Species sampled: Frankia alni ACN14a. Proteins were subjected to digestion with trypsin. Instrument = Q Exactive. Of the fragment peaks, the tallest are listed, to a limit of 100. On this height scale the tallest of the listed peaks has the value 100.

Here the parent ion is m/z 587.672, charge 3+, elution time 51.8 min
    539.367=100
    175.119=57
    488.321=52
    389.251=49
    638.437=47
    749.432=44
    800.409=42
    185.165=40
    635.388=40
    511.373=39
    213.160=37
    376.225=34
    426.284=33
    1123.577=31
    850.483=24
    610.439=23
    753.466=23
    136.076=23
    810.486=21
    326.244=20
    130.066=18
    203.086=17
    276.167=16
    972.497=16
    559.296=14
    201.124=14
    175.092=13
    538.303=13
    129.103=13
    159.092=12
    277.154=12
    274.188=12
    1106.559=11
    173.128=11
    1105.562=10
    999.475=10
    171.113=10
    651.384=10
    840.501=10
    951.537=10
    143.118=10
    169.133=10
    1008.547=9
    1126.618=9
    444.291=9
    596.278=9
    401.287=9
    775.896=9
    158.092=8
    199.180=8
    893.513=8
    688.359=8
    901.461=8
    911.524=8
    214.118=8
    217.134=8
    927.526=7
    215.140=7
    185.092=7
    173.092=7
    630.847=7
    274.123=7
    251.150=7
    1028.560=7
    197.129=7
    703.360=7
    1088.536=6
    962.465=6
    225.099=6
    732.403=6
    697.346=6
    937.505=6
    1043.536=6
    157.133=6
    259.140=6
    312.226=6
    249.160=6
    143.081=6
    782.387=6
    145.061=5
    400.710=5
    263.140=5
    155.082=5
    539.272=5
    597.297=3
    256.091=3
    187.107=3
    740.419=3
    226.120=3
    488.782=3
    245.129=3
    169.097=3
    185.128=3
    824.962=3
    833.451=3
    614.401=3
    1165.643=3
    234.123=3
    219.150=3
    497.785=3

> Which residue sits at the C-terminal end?
Arginine (R).

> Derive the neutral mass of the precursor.
The m/z less the proton mass (1.00728), all multiplied by 3, is 1759.994 Da.

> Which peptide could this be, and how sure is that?
RVLGIVN(deam)GTTNFVLTR [high, 99%]

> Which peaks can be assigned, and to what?
mz,ion
143.118,int(LG-28)
158.092,y1-17
171.113,int(LG)
175.119,y1
185.165,int(VL-28)
197.129,int(LT-18)
213.160,int(VL)
215.140,int(LT)
259.140,y2-17
276.167,y2
389.251,y3
426.284,b4
488.321,y4
497.785,b10-18^2+
511.373,a5
539.367,b5
610.439,a6
635.388,y5
638.437,b6
688.359,y13-17^2+
732.403,y6-17
749.432,y6
753.466,b7
810.486,b8
833.451,y7-17
850.483,y7
1008.547,y9
1105.562,y10-18
1106.559,y10-17
1123.577,y10
1126.618,b11

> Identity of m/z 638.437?
The ion observed at m/z 638.437 is b6. It represents the first 6 residues (RVLGIV), charge 1+.

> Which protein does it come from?
Homoserine dehydrogenase (hom, Q0RD95), residues 150 to 165.